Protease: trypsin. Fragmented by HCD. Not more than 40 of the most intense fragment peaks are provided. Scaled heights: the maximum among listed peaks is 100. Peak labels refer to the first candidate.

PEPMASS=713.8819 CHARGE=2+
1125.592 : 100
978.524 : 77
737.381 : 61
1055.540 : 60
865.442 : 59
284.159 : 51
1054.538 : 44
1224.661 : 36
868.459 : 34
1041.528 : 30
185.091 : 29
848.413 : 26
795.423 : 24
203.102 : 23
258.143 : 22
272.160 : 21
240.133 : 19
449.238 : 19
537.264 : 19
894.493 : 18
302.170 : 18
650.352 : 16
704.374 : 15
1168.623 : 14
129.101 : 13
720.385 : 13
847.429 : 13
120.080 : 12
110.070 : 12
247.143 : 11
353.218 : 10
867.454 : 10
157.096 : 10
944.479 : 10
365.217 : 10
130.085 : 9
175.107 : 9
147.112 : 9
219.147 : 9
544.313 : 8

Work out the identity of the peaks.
{"147.112": "y1 +K", "365.217": "y3 +FA", "537.264": "y5 +GD", "650.352": "y6 +L", "737.381": "y7 +S", "865.442": "y8 +Q", "978.524": "y9 +L", "1125.592": "y10 +F", "1224.661": "y11 +V", "203.102": "b2 +TT", "302.170": "b3 +V", "449.238": "b4 +F", "129.101": "y1-H2O", "130.085": "y1-NH3", "847.429": "y8-H2O", "848.413": "y8-NH3", "185.091": "b2-H2O", "284.159": "b3-H2O", "544.313": "b5-H2O", "175.107": "a2", "219.147": "int VF-CO", "247.143": "int VF", "120.080": "imm. F"}

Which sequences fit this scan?
TTVFLQSLGDFAK
P(correct): 99%
Not ruled out: none found
Likely interfering peptide: GVTLWFTGLSASGK, charge 2, m/z 712.38; its peaks: b2 157.096, b3 258.143, b6 704.374, y8 720.385, y9 867.454